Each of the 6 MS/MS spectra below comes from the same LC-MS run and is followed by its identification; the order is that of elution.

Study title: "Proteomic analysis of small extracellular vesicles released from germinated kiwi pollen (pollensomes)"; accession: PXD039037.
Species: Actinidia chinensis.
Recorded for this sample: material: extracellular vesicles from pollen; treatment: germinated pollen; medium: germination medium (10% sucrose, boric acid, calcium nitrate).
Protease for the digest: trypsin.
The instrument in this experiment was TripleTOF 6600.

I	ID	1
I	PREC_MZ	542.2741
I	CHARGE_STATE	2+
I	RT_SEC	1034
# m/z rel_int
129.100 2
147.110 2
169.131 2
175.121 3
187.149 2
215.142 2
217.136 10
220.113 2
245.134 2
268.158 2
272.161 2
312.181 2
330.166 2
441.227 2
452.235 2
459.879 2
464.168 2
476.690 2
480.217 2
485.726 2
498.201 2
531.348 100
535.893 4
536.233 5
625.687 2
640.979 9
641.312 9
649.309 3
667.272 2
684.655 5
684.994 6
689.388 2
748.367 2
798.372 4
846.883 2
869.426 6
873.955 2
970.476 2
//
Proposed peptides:
1. LTAEEVEHR: 0.90
Theoretical neutral mass: 1082.5356 Da
Explained intensity: 10%
Bonds covered: 6 of 8
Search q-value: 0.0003
Source protein: Protein TPLATE like (CEY00_Acc02483, A0A2R6RZ23)
Assignments: 869.426 = y7, 798.372 = y6, 175.121 = y1, 441.227 = y3, 187.149 = a2, 215.142 = b2, 312.181 = y2, 970.476 = y8

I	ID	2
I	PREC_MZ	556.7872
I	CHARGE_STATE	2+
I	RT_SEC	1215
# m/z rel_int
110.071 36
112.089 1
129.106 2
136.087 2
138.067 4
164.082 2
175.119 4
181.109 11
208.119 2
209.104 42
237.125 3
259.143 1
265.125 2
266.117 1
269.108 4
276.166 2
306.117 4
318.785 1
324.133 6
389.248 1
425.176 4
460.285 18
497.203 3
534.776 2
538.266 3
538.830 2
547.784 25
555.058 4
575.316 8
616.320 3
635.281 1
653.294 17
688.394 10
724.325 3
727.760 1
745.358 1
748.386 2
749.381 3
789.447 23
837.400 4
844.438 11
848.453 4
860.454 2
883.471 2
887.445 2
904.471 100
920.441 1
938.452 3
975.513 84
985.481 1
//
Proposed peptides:
1. HADTIDAITR: 0.99
Theoretical neutral mass: 1111.5622 Da
Explained intensity: 86%
Bonds covered: 9 of 9
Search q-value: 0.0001
Source protein: phosphoenolpyruvate carboxylase (CEY00_Acc28561, A0A2R6PH86)
Assignments: 904.471 = y8, 975.513 = y9, 209.104 = b2, 110.071 = imm H, 547.784 = p-H2O^2, 789.447 = y7, 460.285 = y4, 653.294 = b6, 181.109 = a2, 688.394 = y6, 575.316 = y5, 324.133 = b3, 837.400 = b8, 306.117 = b3-H2O, 425.176 = b4, 175.119 = y1, 938.452 = b9, 538.266 = b5, 724.325 = b7, 276.166 = y2, 887.445 = y8-NH3, 259.143 = y2-NH3, 389.248 = y3, 635.281 = b6-H2O, 920.441 = b9-H2O

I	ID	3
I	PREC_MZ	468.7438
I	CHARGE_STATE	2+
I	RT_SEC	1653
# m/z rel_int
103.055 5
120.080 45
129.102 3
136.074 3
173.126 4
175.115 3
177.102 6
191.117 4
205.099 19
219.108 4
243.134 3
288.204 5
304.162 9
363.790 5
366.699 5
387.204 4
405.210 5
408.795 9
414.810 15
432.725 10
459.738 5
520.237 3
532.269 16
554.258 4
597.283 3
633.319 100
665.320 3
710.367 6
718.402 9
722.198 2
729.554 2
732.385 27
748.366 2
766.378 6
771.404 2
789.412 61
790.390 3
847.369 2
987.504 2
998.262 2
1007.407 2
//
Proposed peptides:
1. FGVTDELR: 0.99
Theoretical neutral mass: 935.4712 Da
Explained intensity: 74%
Bonds covered: 6 of 7
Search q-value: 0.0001
Source protein: ATP synthase subunit b like (CEY00_Acc29292, A0A2R6PCI2)
Assignments: 633.319 = y5, 789.412 = y7, 120.080 = imm F, 732.385 = y6, 205.099 = b2, 532.269 = y4, 304.162 = b3, 177.102 = a2, 405.210 = b4, 459.738 = p-H2O^2, 288.204 = y2, 366.699 = y6^2, 387.204 = b4-H2O, 243.134 = int. EL, 520.237 = b5, 771.404 = y7-H2O

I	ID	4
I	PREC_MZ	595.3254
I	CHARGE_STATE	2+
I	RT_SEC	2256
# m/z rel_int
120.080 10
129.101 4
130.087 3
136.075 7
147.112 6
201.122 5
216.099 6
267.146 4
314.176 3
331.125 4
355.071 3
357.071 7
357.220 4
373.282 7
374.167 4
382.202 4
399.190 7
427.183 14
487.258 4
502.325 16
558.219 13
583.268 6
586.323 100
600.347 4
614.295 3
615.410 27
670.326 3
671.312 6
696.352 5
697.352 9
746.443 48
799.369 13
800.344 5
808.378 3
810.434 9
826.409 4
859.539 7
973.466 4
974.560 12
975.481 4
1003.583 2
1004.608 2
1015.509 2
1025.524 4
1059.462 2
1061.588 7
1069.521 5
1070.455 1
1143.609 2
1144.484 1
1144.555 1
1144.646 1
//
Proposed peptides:
1. QSDLMIELIK: 0.99
Theoretical neutral mass: 1188.6424 Da
Explained intensity: 71%
Bonds covered: 8 of 9
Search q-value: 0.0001
Assignments: 586.323 = p-H2O^2, 746.443 = y6, 615.410 = y5, 502.325 = y4, 427.183 = b4-NH3, 558.219 = b5-NH3, 799.369 = b7-H2O, 974.560 = y8, 373.282 = y3, 859.539 = y7, 1061.588 = y9, 147.112 = y1, 216.099 = b2, 671.312 = b6-NH3, 800.344 = b7-NH3, 487.258 = int. LMIE, 1025.524 = b9-H2O, 129.101 = y1-H2O, 331.125 = b3, 130.087 = y1-NH3, 670.326 = b6-H2O

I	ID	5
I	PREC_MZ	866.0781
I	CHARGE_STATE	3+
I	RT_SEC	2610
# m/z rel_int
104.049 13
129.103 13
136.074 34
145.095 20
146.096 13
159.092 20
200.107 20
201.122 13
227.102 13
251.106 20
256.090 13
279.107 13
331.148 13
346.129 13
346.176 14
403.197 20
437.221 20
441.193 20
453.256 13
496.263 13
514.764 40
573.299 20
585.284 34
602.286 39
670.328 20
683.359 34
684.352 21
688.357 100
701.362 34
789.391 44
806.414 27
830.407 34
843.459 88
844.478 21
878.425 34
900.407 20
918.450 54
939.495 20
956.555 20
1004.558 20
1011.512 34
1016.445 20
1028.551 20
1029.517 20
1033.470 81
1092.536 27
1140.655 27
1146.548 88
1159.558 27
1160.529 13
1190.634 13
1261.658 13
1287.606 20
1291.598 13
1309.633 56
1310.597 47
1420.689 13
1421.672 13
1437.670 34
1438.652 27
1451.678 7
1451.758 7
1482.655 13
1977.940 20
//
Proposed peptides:
1. QAVTAMVQQAMQYIDETPDLESK: 0.90
Theoretical neutral mass: 2595.2197 Da
Explained intensity: 49%
Bonds covered: 9 of 22
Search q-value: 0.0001
Source protein: 26S proteasome non-ATPase regulatory subunit 12 A like (CEY00_Acc08096, A0A2R6RDR1)
Assignments: 688.357 = y6, 1146.548 = y10, 1033.470 = y9, 1309.633 = y11, 918.450 = y8, 789.391 = y7, 602.286 = b6, 701.362 = b7, 1011.512 = b10-NH3, 136.074 = imm Y, 683.359 = b7-H2O, 1437.670 = y12, 1159.558 = b11, 684.352 = b7-NH3, 403.197 = int. VTAM, 573.299 = y5-H2O, 670.328 = y6-H2O, 1016.445 = y9-NH3, 1287.606 = b12, 1977.940 = y17-NH3, 129.103 = y1-H2O, 201.122 = int. VT, 1291.598 = y11-H2O

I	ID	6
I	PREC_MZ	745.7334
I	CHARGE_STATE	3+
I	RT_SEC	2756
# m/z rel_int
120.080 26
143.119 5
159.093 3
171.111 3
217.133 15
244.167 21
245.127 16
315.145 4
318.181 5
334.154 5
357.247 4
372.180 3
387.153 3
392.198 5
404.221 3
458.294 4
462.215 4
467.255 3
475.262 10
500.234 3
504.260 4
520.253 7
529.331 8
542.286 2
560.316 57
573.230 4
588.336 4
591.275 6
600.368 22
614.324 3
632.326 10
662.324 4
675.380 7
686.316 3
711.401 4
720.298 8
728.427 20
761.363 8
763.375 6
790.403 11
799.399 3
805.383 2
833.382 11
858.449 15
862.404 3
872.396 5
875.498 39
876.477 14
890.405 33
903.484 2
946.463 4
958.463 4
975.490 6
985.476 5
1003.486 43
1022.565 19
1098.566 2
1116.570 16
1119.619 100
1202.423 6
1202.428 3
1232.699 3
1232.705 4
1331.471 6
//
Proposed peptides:
1. GIFWQEEIIPFFQAATLPK: 0.99
Theoretical neutral mass: 2234.1776 Da
Explained intensity: 79%
Bonds covered: 16 of 18
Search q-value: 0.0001
Assignments: 1119.619 = y10, 560.316 = y10^2, 1003.486 = b8, 875.498 = y8, 890.405 = b7, 120.080 = imm F, 600.368 = y6, 244.167 = y2, 728.427 = y7, 1022.565 = y9, 1116.570 = b9, 245.127 = int. PF, 217.133 = int. PF-CO, 632.326 = b5, 761.363 = b6, 529.331 = y5, 520.253 = int. PFFQ, 975.490 = a8, 318.181 = b3, 985.476 = b8-H2O, 334.154 = int. FW, 143.119 = a2, 392.198 = int. PFF, 872.396 = b7-H2O, 573.230 = int. WQEE, 504.260 = b4, 711.401 = y7-NH3, 357.247 = y3, 462.215 = int. FWQ, 458.294 = y4, 1232.705 = y11, 315.145 = int. WQ, 500.234 = int. QEEI, 862.404 = a7, 159.093 = imm W, 171.111 = b2, 387.153 = int. QEE, 1098.566 = b9-H2O